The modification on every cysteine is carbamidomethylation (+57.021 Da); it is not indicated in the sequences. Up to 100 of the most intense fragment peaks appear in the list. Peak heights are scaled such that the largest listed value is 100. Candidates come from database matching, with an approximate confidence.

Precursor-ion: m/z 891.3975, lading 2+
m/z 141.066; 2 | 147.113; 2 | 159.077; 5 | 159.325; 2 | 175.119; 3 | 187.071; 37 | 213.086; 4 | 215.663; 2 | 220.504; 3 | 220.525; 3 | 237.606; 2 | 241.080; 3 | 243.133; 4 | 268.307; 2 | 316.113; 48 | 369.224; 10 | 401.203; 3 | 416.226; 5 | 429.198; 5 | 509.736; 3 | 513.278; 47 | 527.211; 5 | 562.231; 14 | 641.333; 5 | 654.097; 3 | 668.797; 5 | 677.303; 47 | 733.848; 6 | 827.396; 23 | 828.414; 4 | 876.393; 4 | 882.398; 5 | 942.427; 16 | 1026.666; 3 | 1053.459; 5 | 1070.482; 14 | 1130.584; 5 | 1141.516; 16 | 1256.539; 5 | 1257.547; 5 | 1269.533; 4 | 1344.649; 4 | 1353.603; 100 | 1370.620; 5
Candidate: GEELPDAQDGEQPGPSR
Posterior probability: 99%
Runners-up: none
Chemical formula: C72H112N22O31 | Monoisotopic mass: 1780.7864 Da | Error: -3.3 ppm | Intensity explained: 84% | Backbone bonds with an ion: 12 of 16 | From protein: RNA polymerase II subunit A C-terminal domain phosphatase (CTDP1, Q9Y5B0) | Organism: Homo sapiens | Order not shown by the fragments: G1-E2, G10-E11, G14-S16
Assignments: 159.077 -> a2; 175.119 -> y1; 187.071 -> b2; 213.086 -> int PD; 243.133 -> int EL; 316.113 -> b3; 401.203 -> a4; 416.226 -> y4; 429.198 -> b4; 513.278 -> y5; 527.211 -> int PDAQD; 641.333 -> y6; 668.797 -> y13-NH3^2+; 677.303 -> y13^2+; 733.848 -> y14^2+; 827.396 -> y8; 882.398 -> precursor-H2O^2+; 942.427 -> y9; 1053.459 -> y10-NH3; 1070.482 -> y10; 1141.516 -> y11; 1256.539 -> y12; 1257.547 -> y12 isotope; 1269.533 -> b12; 1353.603 -> y13

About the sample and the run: The sample is from Homo sapiens. Sample details: strain: NB4; material: cells; medium: RPMI-1640; method: label-free nanoLC-MS/MS, Q Exactive, Top10 HCD. The fragments were produced by HCD.